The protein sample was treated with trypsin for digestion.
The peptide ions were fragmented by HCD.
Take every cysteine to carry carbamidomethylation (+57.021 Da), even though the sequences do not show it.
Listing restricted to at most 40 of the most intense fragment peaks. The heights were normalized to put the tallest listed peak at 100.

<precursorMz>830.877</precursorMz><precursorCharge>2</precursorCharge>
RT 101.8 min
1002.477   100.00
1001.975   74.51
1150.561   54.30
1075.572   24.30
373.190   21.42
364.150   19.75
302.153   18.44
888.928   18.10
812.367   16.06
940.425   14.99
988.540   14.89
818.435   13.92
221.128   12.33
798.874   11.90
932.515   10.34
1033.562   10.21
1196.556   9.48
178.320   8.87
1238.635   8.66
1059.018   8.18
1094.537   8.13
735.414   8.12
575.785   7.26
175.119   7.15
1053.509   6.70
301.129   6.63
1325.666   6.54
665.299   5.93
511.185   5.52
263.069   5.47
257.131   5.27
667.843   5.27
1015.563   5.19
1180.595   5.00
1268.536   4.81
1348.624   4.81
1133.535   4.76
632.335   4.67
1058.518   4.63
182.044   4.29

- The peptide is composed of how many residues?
  13 residues.

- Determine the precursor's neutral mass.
  The neutral mass is 1659.739 Da, from (m/z − 1.00728) × 2.

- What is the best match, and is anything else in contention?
  TFDM[+15.9949]PLQFNNFRD
Certainty: 0.99

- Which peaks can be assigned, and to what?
  y9	1150.561
b3	364.150
y6	812.367
y7	940.425
a2	221.128
parent-CH4SO++	798.874
y9++	575.785
y8	1053.509
y5	665.299
b4	511.185
y11-CH4SO	1348.624
y9-NH3	1133.535
Likely also present: GMFSYSGLSVEQVTR [z=2] - y1 175.119, y5 632.335, y7 818.435, y9 988.540, y10 1075.572, y11 1238.635, y12 1325.666